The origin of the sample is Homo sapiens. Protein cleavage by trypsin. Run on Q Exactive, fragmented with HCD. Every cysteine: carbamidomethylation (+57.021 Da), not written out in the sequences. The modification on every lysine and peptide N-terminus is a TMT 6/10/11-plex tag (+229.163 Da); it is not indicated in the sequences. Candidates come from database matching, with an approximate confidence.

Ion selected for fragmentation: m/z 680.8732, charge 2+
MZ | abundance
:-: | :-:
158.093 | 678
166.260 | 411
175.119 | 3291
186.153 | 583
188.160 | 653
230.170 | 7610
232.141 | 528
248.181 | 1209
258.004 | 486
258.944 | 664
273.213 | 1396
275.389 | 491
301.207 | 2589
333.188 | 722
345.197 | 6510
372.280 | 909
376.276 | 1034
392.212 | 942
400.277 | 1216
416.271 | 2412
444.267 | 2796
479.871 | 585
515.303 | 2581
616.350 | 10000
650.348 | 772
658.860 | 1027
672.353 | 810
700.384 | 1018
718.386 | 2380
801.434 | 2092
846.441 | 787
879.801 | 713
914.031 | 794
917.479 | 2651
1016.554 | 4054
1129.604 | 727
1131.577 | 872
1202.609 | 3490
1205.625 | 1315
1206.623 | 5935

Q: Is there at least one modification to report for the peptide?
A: None.

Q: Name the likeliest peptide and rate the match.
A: DVAQGTQVTGR
Chance of being right: 0.99

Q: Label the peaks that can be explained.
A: 158.09: y1-NH3; 175.12: y1; 230.17: intact tag; 232.14: y2; 333.19: y3; 345.20: b1; 416.27: a2; 444.27: b2; 515.30: b3; 700.38: b5; 718.39: y7; 801.43: b6; 846.44: y8; 917.48: y9; 1016.55: y10; 1129.60: b9